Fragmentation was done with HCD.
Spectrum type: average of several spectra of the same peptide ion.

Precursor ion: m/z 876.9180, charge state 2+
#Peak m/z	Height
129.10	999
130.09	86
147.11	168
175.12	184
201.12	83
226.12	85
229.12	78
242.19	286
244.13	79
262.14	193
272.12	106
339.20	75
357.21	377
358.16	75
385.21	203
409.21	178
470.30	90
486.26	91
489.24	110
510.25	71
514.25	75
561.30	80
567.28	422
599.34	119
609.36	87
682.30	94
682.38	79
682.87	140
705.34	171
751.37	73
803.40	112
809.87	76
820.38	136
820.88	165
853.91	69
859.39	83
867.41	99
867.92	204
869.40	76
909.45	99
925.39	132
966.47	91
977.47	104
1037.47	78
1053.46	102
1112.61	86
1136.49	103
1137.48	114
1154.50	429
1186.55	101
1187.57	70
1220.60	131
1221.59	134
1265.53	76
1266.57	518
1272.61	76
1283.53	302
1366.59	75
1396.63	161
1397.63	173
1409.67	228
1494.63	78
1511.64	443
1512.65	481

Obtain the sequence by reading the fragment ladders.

Precursor record: m/z 876.9180 | charge 2+ | neutral mass 1751.821 Da.

Stepping through the y ions from the C-terminus, beginning from water plus a proton (19.018):
y1 147.11: +128.09 = K
y2 262.14: +115.03 = D
y3 409.21: +147.07 = F
y4 510.25: +101.04 = T
y5 567.28: +57.03 = G
y6 682.30: +115.02 = D
y8 925.39: +243.09 = possibly D + Q, or E + N, or G + W (order not shown)
y9 1053.46: +128.07 = Q
y10 1154.50: +101.04 = T
y11 1283.53: +129.03 = E
y12 1396.63: +113.10 = L/I
y13 1511.64: +115.01 = D
From the final y ion to the whole peptide (MH+): 241.19 = possibly K + L/I (order not shown)

Beginning at a proton (1.007), read the b ions from the N-terminus:
b2 242.19: +241.18 = possibly K + L/I (order not shown)
b3 357.21: +115.02 = D
b4 470.30: +113.09 = L/I
b5 599.34: +129.04 = E
b? 1186.55: +587.21 = an unread stretch

These steps get as far as {241.18}DLETQ{243.09}DGTFDK, leaving the gaps open. L is written for L/I.

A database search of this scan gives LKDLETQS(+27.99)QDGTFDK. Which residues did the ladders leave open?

241.18 = LK (calculated 241.179)
243.09 = S(+27.99)Q (calculated 243.086)
Its calculated mass is 1751.821 Da, and the precursor gives 1751.821.

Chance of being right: 0.99
Fragment ions: y1-H2O = 129.10, y1-NH3 = 130.09, y1 = 147.11, int DL-CO = 201.12, int DL = 229.12, b2 = 242.19, y2-H2O = 244.13, y2 = 262.14, b3-H2O = 339.20, b3 = 357.21, int DLE = 358.16, y3 = 409.21, b4 = 470.30, int KDLE = 486.26, y4 = 510.25, y5 = 567.28, b5 = 599.34, y6 = 682.30, b6-H2O = 682.38, y14^2 = 820.38, y14^2 13C = 820.88, prec-H2O^2 = 867.92, y8 = 925.39, y9 = 1053.46, y10-H2O = 1136.49, y10-NH3 = 1137.48, y10 = 1154.50, b10 = 1186.55, b10 13C = 1187.57, y11-H2O = 1265.53, y11 = 1283.53, y12 = 1396.63, y12 13C = 1397.63, y13-NH3 = 1494.63, y13 = 1511.64, y13 13C = 1512.65